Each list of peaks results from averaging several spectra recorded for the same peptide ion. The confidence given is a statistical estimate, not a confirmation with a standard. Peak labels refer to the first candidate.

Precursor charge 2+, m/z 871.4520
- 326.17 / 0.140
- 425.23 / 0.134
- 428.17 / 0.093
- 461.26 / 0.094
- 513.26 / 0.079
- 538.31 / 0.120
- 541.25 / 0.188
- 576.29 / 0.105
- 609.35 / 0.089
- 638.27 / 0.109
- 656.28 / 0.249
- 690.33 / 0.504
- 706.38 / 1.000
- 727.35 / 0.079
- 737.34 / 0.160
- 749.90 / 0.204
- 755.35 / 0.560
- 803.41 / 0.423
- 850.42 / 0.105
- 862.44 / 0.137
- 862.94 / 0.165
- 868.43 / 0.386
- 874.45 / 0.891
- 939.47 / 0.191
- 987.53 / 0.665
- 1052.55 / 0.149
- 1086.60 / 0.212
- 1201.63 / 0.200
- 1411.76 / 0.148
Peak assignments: 461.26 = y5; 576.29 = y6; 690.33 = y7; 803.41 = y8; 874.45 = y9; 987.53 = y10; 1086.60 = y11; 1201.63 = y12; 1411.76 = y14; 706.38 = y14^2; 749.90 = y15^2; 428.17 = b5; 541.25 = b6; 656.28 = b7; 755.35 = b8; 868.43 = b9; 939.47 = b10; 1052.55 = b11; 638.27 = b7-H2O; 737.34 = b8-H2O; 850.42 = b9-H2O; 513.26 = a6; 727.35 = a8; 862.44 = precursor-H2O^2; 326.17 = internal PLD; 425.23 = internal PLDV; 538.31 = internal PLDVI; 609.35 = internal PLDVIA; 862.94 = precursor-H2O^2 13C
Peptide: GDASPLDVIAINDTGGVK [confident]
Molecular formula: C74H124N20O28 | Theoretical neutral mass: 1740.8894 Da | Explained intensity: 100% | Cleavages seen: 11 of 17 | Protein match: Glyceraldehyde-3-phosphate dehydrogenase A, chloroplastic (GAPA, P09315) | Protein positions: 90-107 | Organism: Zea mays

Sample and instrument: Species sampled: Zea mays. Fragmentation: CID.